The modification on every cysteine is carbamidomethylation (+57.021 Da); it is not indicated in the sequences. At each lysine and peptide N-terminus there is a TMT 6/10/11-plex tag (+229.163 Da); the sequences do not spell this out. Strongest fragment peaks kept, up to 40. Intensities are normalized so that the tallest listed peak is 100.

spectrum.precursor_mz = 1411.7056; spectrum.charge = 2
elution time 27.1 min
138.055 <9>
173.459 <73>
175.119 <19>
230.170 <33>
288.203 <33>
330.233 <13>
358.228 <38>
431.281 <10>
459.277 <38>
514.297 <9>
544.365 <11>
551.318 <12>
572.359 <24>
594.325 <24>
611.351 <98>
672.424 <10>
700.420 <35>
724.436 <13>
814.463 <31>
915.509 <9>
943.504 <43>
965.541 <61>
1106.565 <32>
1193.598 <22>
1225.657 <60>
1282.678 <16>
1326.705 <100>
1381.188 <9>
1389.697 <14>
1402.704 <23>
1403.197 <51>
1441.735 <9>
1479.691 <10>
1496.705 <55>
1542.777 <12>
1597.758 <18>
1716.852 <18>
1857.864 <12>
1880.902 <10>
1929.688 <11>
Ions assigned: y1 +R 175.119; y2 +L 288.203; y4 +PE 514.297; y5 +P 611.351; y6 +L 724.436; y9 +PGS 965.541; y11 +PY 1225.657; y12 +T 1326.705; y13 +D 1441.735; y14 +T 1542.777; y16 +SS 1716.852; b1 +Q 358.228; b2 +T 459.277; b3 +L 572.359; b4 +Q 700.420; b5 +N 814.463; b6 +E 943.504; b7 +Y 1106.565; b8 +S 1193.598; b11 +STD 1496.705; b12 +T 1597.758; b14 +PY 1857.864; y5-17 594.325; b11-17 1479.691; a1 330.233; a2 431.281; a3 544.365; a4 672.424; a6 915.509; parent-18(2+) 1402.704; parent-17(2+) 1403.197; tag ion 230.170
Ranking:
1. QTLQNEYSSTDTPYPGSLPPELR	very strong
Modified residues: only the fixed ones
Elemental formula: C121[13C]4H193N30[15N]O43
Calculated monoisotopic mass: 2821.3973 Da
Error: -0.2 ppm
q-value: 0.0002
Order not fixed by the main ion series: P13-Y14, P15-S17, P20-E21

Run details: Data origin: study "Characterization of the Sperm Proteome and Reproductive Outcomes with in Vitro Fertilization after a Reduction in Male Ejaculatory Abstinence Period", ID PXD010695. Taxonomy: Homo sapiens. Sample details: material: sperm from semen; clinical group: normal. For digestion, trypsin was used. Instrument and fragmentation method: Orbitrap Fusion, HCD.